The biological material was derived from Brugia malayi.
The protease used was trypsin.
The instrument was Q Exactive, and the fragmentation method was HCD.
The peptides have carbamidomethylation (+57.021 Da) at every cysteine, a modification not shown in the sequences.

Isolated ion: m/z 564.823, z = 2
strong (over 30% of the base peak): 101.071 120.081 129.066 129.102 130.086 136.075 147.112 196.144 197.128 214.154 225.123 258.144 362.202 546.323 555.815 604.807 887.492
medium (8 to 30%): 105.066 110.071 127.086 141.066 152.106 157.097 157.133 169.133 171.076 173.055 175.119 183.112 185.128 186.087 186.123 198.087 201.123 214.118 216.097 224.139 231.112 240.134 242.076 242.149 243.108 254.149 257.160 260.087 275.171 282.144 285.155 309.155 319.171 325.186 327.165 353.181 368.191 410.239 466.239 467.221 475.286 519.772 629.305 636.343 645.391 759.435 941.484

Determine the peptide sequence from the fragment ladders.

The uncharged mass of the precursor at m/z 564.823 (2+) is 1127.631 Da.

y series, read from the C-terminus, beginning at water plus a proton (19.018):
y1 147.112: +128.094 = K
y2 275.171: +128.059 = Q
y3 362.202: +87.031 = S
y4 475.286: +113.084 = L/I
y5 546.323: +71.037 = A
y6 645.391: +99.068 = V
y7 759.435: +114.044 = N
y 887.492: +128.057 = a gap that could be Q, or A + G
Mass difference, last y ion to MH+: 241.15 = a gap that could be L/I + Q

Combined: [241.15 Da][128.057 Da]NVALSQK. These steps give only the mass of each gap. Mass does not tell L from I, so L stands for either.

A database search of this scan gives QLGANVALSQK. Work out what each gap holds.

The gap of 241.15 is QL, calculated 241.143.
The gap of 128.057 is GA, calculated 128.059.
The whole peptide comes to 1127.630 Da, against 1127.631 measured.

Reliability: 0.99
Peak labels: y1 = 147.112, y2 = 275.171, y3 = 362.202, y4 = 475.286, y5 = 546.323, y6 = 645.391, y7 = 759.435, y9 = 887.492, b2 = 242.149, y1-H2O = 129.102, y1-NH3 = 130.086, y2-H2O = 257.160, y2-NH3 = 258.144, b2-H2O = 224.139, b2-NH3 = 225.123, b3-NH3 = 282.144, b4-NH3 = 353.181, b5-H2O = 466.239, b5-NH3 = 467.221, b7-H2O = 636.343, a1 = 101.071, a2 = 214.154, parent-H2O^2 = 555.815, internal GA = 129.066, internal AL-CO = 157.133, internal LS-H2O = 183.112, internal AL = 185.128, internal AN = 186.087, internal NV-CO = 186.123, internal SQ-H2O = 198.087, internal LS = 201.123, internal NV = 214.118, internal SQ = 216.097, internal GAN = 243.108, internal ANV = 285.155